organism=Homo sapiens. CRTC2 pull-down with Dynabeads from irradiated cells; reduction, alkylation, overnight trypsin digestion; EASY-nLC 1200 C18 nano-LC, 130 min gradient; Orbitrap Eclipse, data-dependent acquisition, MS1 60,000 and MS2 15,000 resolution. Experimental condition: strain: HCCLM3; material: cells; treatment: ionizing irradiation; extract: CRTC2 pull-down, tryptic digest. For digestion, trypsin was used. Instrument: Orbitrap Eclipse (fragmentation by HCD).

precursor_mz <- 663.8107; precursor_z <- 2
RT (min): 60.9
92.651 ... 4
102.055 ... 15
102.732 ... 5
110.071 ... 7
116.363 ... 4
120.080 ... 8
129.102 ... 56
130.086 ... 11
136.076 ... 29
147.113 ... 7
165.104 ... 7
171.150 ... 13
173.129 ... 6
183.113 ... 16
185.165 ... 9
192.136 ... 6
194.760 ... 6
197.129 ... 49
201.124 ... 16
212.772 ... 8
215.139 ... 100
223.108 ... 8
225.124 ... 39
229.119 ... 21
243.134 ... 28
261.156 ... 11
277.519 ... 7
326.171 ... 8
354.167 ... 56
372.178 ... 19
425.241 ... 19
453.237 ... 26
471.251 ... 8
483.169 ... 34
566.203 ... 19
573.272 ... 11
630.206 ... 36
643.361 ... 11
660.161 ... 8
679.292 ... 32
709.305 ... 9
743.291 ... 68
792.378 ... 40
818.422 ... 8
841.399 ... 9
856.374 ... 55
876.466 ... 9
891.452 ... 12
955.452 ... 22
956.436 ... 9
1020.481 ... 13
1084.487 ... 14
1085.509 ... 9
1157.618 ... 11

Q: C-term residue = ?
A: The residue is lysine (K).

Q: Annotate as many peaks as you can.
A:
y1 +K	147.113
y2 +N	261.156
y3 +C[Cysteinyl]	483.169
y4 +M[Oxidation]	630.206
y5 +L	743.291
y6 +L	856.374
y7 +V	955.452
y8 +E	1084.487
b2 +EL	243.134
b3 +E	372.178
b4 +V	471.251
y1-H2O	129.102
y1-NH3	130.086
y5-CH4SO	679.292
y6-CH4SO	792.378
b2-H2O	225.124
b3-H2O	354.167
b4-H2O	453.237
a1	102.055
a2	215.139
EV-CO internal	201.124
EV internal	229.119

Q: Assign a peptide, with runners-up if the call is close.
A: ELEVLLM[Oxidation]C[Cysteinyl]NK, probability 0.90